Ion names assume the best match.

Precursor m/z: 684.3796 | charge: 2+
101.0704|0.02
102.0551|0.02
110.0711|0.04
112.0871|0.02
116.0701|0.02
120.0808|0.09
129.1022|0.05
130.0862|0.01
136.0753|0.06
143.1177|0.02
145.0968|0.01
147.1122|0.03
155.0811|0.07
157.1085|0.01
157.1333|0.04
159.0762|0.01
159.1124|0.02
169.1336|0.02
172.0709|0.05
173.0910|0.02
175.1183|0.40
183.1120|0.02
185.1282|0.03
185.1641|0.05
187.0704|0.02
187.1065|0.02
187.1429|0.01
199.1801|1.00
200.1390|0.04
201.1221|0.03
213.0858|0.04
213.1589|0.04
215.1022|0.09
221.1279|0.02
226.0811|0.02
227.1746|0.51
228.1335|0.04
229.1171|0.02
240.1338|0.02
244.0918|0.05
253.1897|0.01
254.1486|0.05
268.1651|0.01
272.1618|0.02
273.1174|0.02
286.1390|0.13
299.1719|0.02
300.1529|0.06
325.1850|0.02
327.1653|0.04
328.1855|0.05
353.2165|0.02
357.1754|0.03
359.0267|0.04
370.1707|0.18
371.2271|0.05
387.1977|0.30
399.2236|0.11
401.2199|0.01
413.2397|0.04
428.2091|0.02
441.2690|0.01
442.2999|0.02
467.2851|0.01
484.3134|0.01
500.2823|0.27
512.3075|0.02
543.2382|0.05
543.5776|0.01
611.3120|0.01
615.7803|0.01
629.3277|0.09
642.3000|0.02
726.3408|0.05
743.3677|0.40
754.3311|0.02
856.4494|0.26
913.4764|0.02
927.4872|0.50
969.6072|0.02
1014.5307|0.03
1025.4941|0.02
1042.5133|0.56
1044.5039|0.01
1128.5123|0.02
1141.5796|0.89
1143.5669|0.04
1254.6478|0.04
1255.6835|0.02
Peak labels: 175.12: y1, 387.20: y3, 500.28: y4, 629.33: y5, 743.37: y6, 856.45: y7, 927.49: y8, 1042.51: y9, 1141.58: y10, 227.17: b2, 441.27: b4, 512.31: b5, 157.11: y1-H2O, 273.12: y2-NH3, 370.17: y3-NH3, 611.31: y5-H2O, 726.34: y6-NH3, 1025.49: y9-NH3, 199.18: a2, 484.31: a5, 157.13: internal-AI-CO, 159.08: internal-DA-CO, 185.13: internal-AI, 185.16: internal-IV-CO, 187.07: internal-DA, 187.11: internal-VD-CO, 200.14: internal-IN-CO, 213.09: internal-PD, 213.16: internal-IV, 215.10: internal-VD, 226.08: internal-NE-H2O, 228.13: internal-IN, 244.09: internal-NE, 286.14: internal-VDA, 299.17: internal-AIN, 300.15: internal-DAI, 328.19: internal-IVD, 357.18: internal-INE, 399.22: internal-IVDA, 102.06: immonium E, 112.09: immonium R-NH3
Match: IIVDAINELPDR, probability 0.99
Mods: none
Molecular formula: C60H102N16O20
Theoretical neutral mass: 1366.7456 Da
Mass error: -0.7 ppm
Intensity explained: 83%
Bond coverage: 9 of 11
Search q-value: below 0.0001
Measured neutral mass: 1366.745 Da

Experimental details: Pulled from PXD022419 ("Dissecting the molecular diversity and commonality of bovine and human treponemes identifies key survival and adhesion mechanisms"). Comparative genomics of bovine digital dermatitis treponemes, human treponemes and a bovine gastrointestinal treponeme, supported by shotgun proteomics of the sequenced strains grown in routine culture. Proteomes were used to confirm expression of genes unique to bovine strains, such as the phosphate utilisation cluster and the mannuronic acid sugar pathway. Sample details: material: cell pellet. The protease here was trypsin. The instrument in this experiment was Q Exactive.